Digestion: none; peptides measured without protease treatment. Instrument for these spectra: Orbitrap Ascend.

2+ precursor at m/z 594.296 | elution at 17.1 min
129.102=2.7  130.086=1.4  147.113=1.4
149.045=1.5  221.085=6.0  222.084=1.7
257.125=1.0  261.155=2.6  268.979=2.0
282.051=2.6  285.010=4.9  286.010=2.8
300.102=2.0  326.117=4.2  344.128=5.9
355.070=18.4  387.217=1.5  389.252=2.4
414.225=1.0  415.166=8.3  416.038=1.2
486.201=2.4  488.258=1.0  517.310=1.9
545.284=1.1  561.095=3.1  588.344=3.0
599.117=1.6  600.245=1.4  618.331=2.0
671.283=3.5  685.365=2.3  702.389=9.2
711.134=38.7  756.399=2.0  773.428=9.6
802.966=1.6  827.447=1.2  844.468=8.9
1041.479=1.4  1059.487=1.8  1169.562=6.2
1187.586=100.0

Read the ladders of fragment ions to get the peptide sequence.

Precursor (2+) at m/z 594.296: neutral mass 1186.577 Da.

y ions, from the C-terminus, starting at water plus a proton (19.018):
y1 147.113: +128.095 = K
y2 261.155: +114.042 = N
y3 389.252: +128.097 = K
y4 517.310: +128.058 = Q
y5 588.344: +71.034 = A
y6 702.389: +114.045 = N
y7 773.428: +71.039 = A
y8 844.468: +71.040 = A
Beyond the last y ion, up to the whole peptide (MH+): 343.12 = a stretch of undetermined residues

b series (read from the N-terminus; start 1.007, a proton):
b ion 344.128: +343.121 = a stretch of undetermined residues
b ion 415.166: +71.038 = A
b ion 486.201: +71.035 = A
b ion 600.245: +114.044 = N
b ion 671.283: +71.038 = A
b ion 1041.479: +370.196 = a stretch of undetermined residues
Last b ion to whole peptide (MH+, less water): 128.10 = K

These steps get as far as [343.121]AANAQKNK, leaving the gaps open.

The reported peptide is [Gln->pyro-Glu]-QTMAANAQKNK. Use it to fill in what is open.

Gap 343.121 -> [Gln->pyro-Glu]-QTM (343.120)
The whole peptide comes to 1186.576 Da, against 1186.577 measured.

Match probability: 99%
Annotation: 147.113 = y1, 261.155 = y2, 389.252 = y3, 517.310 = y4, 588.344 = y5, 702.389 = y6, 773.428 = y7, 387.217 = y7 2+, 844.468 = y8, 488.258 = y9 2+, 344.128 = b3, 415.166 = b4, 486.201 = b5, 600.245 = b6, 671.283 = b7, 1041.479 = b10, 129.102 = y1-H2O, 130.086 = y1-NH3, 685.365 = y6-NH3, 756.399 = y7-NH3, 414.225 = y8-NH3 2+, 326.117 = b3-H2O, 1187.586 = parent, 257.125 = internal AAN